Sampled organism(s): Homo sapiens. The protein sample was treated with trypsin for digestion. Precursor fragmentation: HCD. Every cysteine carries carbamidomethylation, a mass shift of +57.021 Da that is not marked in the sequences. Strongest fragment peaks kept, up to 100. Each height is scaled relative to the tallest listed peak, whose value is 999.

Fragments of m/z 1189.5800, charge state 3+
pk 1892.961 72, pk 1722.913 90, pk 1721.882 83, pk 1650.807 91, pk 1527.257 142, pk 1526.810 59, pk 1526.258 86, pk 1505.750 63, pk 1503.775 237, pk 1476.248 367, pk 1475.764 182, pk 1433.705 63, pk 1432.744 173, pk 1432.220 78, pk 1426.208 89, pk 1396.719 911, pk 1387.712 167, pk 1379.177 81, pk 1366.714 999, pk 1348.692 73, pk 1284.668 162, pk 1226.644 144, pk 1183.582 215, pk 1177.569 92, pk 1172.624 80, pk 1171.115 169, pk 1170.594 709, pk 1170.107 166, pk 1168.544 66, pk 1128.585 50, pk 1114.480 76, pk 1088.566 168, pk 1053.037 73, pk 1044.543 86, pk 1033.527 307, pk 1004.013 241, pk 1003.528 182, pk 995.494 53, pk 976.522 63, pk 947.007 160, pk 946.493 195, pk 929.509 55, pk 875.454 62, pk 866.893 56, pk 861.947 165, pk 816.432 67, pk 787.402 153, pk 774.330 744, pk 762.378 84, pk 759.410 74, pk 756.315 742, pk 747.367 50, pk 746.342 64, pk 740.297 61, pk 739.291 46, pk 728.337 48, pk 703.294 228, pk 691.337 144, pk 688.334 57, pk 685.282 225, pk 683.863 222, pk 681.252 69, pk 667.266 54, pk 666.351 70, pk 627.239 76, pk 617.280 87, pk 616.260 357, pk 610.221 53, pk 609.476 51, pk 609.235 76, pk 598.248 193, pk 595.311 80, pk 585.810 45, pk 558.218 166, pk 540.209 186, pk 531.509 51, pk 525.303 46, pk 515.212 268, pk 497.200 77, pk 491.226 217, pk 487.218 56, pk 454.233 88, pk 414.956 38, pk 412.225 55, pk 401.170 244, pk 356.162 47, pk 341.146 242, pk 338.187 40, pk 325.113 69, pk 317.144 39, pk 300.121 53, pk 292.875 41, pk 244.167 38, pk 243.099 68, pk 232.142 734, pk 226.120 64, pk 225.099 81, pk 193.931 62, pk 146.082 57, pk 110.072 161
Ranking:
1) (+42.01)-SNGTNTSAPQDIYAVNGIAFHPVHGTLATVGSDGR, probability 90%
PTMs: acetylation on the N-terminus | Elemental formula: C153H236N46O53 | Explained intensity: 48% | Bonds covered: 22 of 34 | Organism: Homo sapiens | Order taken from the database: S1-N5, P9-D11, G17-I18, P22-V23, T29-V30, G31-D33, G34-R35
Explained peaks: immonium H = 110.072, internal PQ = 226.120, y(2) = 232.142, internal PQD = 341.146, internal PQDI = 454.233, y(5) = 491.226, y(12)^2 = 585.810, y(14)^2 = 683.863, internal PQDIYA = 688.334, y(7) = 691.337, y(8) = 762.378, y(9) = 875.454, y(19)^2 = 946.493, y(10) = 976.522, y(20)^2 = 1003.528, y(11) = 1033.527, y(21)-17^2 = 1044.543, y(21)^2 = 1053.037, y(22)^2 = 1088.566, y(23)^2 = 1170.107, y(12) = 1170.594, p-18^3 = 1183.582, y(24)^2 = 1226.644, y(14)-18 = 1348.692, y(14) = 1366.714, y(27)-18^2 = 1387.712, y(27)^2 = 1396.719, y(28)^2 = 1432.220, y(29)^2 = 1475.764, y(15) = 1503.775, y(30)^2 = 1526.258, y(16) = 1650.807, y(17) = 1721.882